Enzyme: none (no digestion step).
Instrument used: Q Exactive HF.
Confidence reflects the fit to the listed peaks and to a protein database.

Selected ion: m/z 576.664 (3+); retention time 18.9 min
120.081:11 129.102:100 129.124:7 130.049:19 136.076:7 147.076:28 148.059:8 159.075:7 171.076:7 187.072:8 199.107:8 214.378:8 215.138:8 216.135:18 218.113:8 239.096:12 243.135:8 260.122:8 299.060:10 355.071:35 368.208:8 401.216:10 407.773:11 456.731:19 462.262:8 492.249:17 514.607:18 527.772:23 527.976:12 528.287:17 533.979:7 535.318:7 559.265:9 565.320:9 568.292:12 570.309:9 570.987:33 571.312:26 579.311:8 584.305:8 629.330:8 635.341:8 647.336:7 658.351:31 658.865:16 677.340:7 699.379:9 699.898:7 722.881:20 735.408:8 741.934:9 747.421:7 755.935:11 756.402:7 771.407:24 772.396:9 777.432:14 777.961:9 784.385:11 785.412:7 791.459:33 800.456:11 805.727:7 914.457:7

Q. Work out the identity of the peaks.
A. y1 +Q = 147.08; y2 +A = 218.11; y7 2+ = 407.77; y13 2+ = 800.46; b6 = 785.41; b7 +E = 914.46; b9 2+ +AR = 571.31; b10 2+ +K = 635.34; b12 2+ +KL = 755.94; b13 2+ +A = 791.46; y1-NH3 = 130.05; y9-NH3 2+ = 528.29; b12-NH3 2+ = 747.42; precursor-NH3 3+ = 570.99

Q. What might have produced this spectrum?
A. KERELEEARKKLAQ 99%

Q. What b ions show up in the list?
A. b6, b7, b9, b10, b12 and b13.